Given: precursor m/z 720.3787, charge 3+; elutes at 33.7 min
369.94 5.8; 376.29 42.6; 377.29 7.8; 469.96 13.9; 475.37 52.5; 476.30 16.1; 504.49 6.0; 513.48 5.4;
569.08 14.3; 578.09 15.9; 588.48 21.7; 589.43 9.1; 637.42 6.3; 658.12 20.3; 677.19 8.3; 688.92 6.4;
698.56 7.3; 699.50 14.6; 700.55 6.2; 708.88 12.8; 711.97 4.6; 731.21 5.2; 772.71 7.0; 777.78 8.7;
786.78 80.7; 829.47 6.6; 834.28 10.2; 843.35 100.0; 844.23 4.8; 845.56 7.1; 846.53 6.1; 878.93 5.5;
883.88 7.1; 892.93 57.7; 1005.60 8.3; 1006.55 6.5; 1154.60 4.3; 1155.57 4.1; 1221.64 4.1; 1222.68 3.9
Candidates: {"[TMT6plex]-AAQHTAESEC[Carbamidomethyl]EQLVK[TMT6plex]": "very high, 99%"}
Mods: a TMT 6/10/11-plex tag on the N-terminus, carbamidomethylation on C10 and a TMT 6/10/11-plex tag on K15 | Elemental formula: C85[13C]8H153N23[15N]2O31S | Explained intensity: 78% | Cleavages seen: 9 of 14 | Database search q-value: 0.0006 | Protein match: Nuclear mitotic apparatus protein 1 (NUMA1, Q14980) | Location: 794-808 | Measured neutral mass: 2158.114 Da | Peptide ends: one end was not made by the enzyme
Assigned peaks: b5++ (369.94) | y1 (376.29) | y1 isotope (377.29) | b7++ (469.96) | y2 (475.37) | y2 isotope (476.30) | b8++ (513.48) | b9-H2O++ (569.08) | b9++ (578.09) | y3 (588.48) | y3 isotope (589.43) | b4 (637.42) | b10++ (658.12) | y4-H2O (698.56) | y4-NH3 (699.50) | y4-NH3 isotope (700.55) | b12-H2O++ or b12-NH3++ (777.78) | b12++ (786.78) | b13-H2O++ or b13-NH3++ (834.28) | b13++ (843.35) | y5 (845.56) | y6 (1005.60) | y6 isotope (1006.55) | b9 (1154.60) | y8 (1221.64) | y8 isotope (1222.68)

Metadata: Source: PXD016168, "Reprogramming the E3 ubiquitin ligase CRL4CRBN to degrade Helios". This sample is of Homo sapiens origin. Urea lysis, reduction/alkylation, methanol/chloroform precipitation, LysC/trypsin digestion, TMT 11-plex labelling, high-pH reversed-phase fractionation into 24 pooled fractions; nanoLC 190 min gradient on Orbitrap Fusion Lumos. Recorded for this sample: run type: fraction series; strain: Jurkat; material: cells; health: T-cell acute lymphoblastic leukemia cell line; time: 4 hours; tmt channels: vehicle (DMSO) x3, ALV1 1 µM, ALV2 1 µM; fraction: 8. Peptides were generated by digestion with trypsin. The spectra come from Orbitrap Fusion Lumos, and fragmentation was by CID. Expect fragment mass errors of up to 0.5 m/z.